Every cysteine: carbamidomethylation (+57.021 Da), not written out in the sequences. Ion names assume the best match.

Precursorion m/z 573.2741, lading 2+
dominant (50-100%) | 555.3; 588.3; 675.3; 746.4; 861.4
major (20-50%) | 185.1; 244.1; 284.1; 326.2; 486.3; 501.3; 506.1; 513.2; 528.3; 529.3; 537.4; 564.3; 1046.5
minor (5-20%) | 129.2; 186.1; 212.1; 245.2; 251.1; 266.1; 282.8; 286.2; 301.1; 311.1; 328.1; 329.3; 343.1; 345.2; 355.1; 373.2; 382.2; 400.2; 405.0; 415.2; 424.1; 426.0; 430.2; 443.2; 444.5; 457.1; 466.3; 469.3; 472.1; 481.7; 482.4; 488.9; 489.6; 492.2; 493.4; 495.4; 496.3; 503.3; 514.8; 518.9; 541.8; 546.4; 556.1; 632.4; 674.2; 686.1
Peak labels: 129.2: a2, 185.1: y1, 286.2: y2, 373.2: y3, 382.2: b4-18, 400.2: b4, 430.2: y4, 443.2: a5, 486.3: y10-18^2+, 495.4: y10^2+, 501.3: y5, 564.3: p-18^2+, 588.3: y6, 675.3: y7, 746.4: y8, 861.4: y9, 1046.5: y11
Ranked matches: {"VGQDASSAGSTR[Label:13C(6)15N(4)]": "99%"}
Formula: C37[13C]6H74N12[15N]4O20
Monoisotopic mass: 1144.5348 Da
Mass error: -1.0 ppm
Intensity explained: 43%
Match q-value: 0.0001
Source protein: Ephrin-B2 (EFNB2, P52799)
Observed mass: 1144.534 Da
Residues the ladder does not order: none

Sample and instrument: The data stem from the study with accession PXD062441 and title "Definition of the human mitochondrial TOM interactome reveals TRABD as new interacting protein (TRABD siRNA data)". The sample analysed here came from Homo sapiens. Sample conditions: strain: HEK293 Flp-In T-REx; material: whole cell lysate; medium: SILAC DMEM high glucose with 10% dialyzed FBS; time: 72 h after siRNA transfection; silac mix: TRABD siRNA versus non-targeting siRNA. Proteins were subjected to digestion with trypsin. Run on Orbitrap Ascend, fragmented with HCD. Low-resolution MS/MS; allow 0.5 m/z on fragment masses.